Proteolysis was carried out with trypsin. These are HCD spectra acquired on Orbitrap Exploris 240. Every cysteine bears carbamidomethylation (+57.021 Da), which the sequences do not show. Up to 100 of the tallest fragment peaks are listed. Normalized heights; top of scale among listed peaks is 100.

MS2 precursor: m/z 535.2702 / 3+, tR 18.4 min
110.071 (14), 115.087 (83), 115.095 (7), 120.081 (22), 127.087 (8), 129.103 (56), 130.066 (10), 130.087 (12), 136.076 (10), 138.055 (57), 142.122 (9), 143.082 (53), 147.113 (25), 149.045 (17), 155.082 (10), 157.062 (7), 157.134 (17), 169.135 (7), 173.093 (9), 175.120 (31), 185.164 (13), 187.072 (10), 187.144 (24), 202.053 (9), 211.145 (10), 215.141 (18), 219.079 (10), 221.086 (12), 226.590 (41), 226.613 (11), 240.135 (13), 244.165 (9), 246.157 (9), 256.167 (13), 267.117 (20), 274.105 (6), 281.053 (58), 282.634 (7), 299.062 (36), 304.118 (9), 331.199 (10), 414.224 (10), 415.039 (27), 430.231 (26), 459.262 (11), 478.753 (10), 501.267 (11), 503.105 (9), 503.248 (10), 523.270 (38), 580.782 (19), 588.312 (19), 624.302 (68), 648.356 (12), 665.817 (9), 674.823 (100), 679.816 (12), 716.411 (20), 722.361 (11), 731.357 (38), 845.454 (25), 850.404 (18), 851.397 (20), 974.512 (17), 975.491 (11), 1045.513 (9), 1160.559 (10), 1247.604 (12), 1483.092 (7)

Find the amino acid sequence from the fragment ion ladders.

The precursor has m/z 535.2702 and charge 3+, which gives a neutral mass of 1602.789 Da.

Beginning at water plus a proton (19.018), read the y ions from the C-terminus:
y1 175.120: +156.102 = R
y2 246.157: +71.037 = A
y4 459.262: +213.105 = a gap that may be G + R, or N + V (this step gives no order)
y5 588.312: +129.050 = E
y6 716.411: +128.099 = K
y7 845.454: +129.043 = E
y 1160.559: +315.105 = a gap that may be E + W (this step gives no order)
y 1247.604: +87.045 = S
Gap between the last y ion and the whole peptide (MH+): 356.19 = unidentified residues

From a start of one proton (1.007), the b ions read from the N-terminal end:
b2 143.082: +142.075 = tentatively A + A
b3 256.167: +113.085 = L/I

Joining the ladders at b 256.167 and y 1247.604: 101.03 = T

Partial sequence: [142.075]LTS[315.105]EKE[213.105]AR. L = Leu or Ile.

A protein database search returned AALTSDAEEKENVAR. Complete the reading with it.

The gap of 142.075 is AA, calculated 142.074.
The gap of 315.105 is DAE, calculated 315.107.
The gap of 213.105 is NV, calculated 213.111.
Total: 1602.785 Da calculated, 1602.789 Da from the precursor.

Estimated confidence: very high
Annotation:
- a2, 115.087
- b2, 143.082
- y1, 175.120
- DA internal, 187.072
- LT-CO internal, 187.144
- LT internal, 215.141
- y2, 246.157
- b3, 256.167
- SDA internal, 274.105
- y7-H2O 2+, 414.224
- y4, 459.262
- y9 2+, 523.270
- y10 2+, 580.782
- y5, 588.312
- y11 2+, 624.302
- y12-H2O 2+, 665.817
- y12 2+, 674.823
- y6, 716.411
- y13-H2O 2+, 722.361
- y13 2+, 731.357
- y7, 845.454
- y10, 1160.559
- y11, 1247.604